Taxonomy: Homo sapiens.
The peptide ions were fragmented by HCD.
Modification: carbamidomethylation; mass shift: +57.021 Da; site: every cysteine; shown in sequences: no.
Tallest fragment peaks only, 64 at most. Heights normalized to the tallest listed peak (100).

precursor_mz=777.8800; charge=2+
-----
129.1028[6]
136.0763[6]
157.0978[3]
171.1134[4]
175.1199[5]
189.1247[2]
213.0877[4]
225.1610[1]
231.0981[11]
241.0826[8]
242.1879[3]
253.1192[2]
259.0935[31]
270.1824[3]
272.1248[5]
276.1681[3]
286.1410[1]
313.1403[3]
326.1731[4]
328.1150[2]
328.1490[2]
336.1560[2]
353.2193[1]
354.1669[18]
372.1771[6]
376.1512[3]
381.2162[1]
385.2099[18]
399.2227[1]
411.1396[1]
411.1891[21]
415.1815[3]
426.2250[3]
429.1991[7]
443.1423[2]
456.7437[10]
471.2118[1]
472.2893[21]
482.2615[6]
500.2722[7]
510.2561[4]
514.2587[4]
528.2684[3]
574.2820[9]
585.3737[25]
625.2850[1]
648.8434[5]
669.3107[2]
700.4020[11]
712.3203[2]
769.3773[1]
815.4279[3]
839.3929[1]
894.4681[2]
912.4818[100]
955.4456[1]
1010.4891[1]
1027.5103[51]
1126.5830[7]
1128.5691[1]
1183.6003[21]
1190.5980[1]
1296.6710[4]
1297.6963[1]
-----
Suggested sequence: Q[Deamidated]ELGVDPDDLPVTR
Conf.: 0.90
Chemical formula: C66H107N17O26
Error: -7.6 ppm
Intensity explained: 87%
Backbone bonds with an ion: 11 of 13
Protein: KICSTOR complex protein ITFG2 (ITFG2, Q969R8)
Position in protein: 409-422
Neutral mass: 1553.745 Da
Order not fixed by the main ion series: Q1-E2, P11-V12
Fragment ions: 129.1028: int. GV-CO, 157.0978: int. GV, 171.1134: int. LG, 175.1199: y1, 213.0877: int. DP, 231.0981: a2, 241.0826: b2-H2O, 259.0935: b2, 270.1824: int. LGV, 272.1248: int. GVD, 276.1681: y2, 326.1731: int. DLP, 328.1150: int. DPD, 354.1669: b3-H2O, 372.1771: b3, 385.2099: int. LGVD, 399.2227: int. ELGV, 411.1891: b4-H2O, 429.1991: b4, 443.1423: int. DPDD, 456.7437: y8 2+, 472.2893: y4, 500.2722: a5, 510.2561: b5-H2O, 514.2587: y9 2+, 528.2684: b5, 585.3737: y5, 625.2850: b6-H2O, 648.8434: y12 2+, 700.4020: y6, 769.3773: parent-NH3 2+, 815.4279: y7, 894.4681: y8-H2O, 912.4818: y8, 1010.4891: y9-NH3, 1027.5103: y9, 1126.5830: y10, 1183.6003: y11